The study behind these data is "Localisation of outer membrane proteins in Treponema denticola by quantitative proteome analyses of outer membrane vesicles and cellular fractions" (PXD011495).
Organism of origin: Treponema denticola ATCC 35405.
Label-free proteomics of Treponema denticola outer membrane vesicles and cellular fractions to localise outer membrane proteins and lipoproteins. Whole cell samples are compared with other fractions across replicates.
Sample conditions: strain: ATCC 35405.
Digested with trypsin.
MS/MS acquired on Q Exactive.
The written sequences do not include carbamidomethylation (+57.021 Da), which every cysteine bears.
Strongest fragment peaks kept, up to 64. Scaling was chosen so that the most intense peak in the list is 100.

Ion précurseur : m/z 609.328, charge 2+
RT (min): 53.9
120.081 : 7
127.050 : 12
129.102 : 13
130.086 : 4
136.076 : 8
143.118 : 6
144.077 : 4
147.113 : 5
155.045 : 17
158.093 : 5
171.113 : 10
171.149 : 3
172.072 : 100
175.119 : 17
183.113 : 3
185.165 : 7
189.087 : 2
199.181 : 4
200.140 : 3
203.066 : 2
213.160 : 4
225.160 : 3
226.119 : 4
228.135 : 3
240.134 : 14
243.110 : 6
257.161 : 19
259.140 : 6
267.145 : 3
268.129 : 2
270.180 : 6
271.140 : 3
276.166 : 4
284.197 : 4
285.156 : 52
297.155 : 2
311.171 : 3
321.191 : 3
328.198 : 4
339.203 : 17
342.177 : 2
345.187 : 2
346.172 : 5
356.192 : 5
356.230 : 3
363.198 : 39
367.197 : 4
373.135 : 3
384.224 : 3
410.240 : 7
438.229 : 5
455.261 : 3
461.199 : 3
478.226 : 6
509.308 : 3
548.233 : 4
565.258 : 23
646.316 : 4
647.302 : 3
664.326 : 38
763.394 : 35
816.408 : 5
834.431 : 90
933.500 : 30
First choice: GNLVAVVSDSTR [firm, 99%]
Chemical formula: C50H88N16O19
Source protein: Malate dehydrogenase (TDE_2446, Q73JN6)
Residues: 83-94
Organism: Treponema denticola
Measured neutral mass: 1216.641 Da
Order taken from the database: G1-N2
Peaks accounted for: 175.119 y1, 276.166 y2, 363.198 y3, 478.226 y4, 565.258 y5, 664.326 y6, 763.394 y7, 834.431 y8, 933.500 y9, 172.072 b2, 285.156 b3, 384.224 b4, 455.261 b5, 158.093 y1-17, 259.140 y2-17, 345.187 y3-18, 346.172 y3-17, 461.199 y4-17, 548.233 y5-17, 646.316 y6-18, 647.302 y6-17, 155.045 b2-17, 267.145 b3-18, 268.129 b3-17, 367.197 b4-17, 144.077 a2, 257.161 a3, 356.230 a4, 143.118 int. VA-28, 171.113 int. VA, 185.165 int. LV-28, 189.087 int. ST, 200.140 int. NL-28, 203.066 int. SD, 213.160 int. LV, 228.135 int. NL, 270.180 int. VAV, 284.197 int. LVA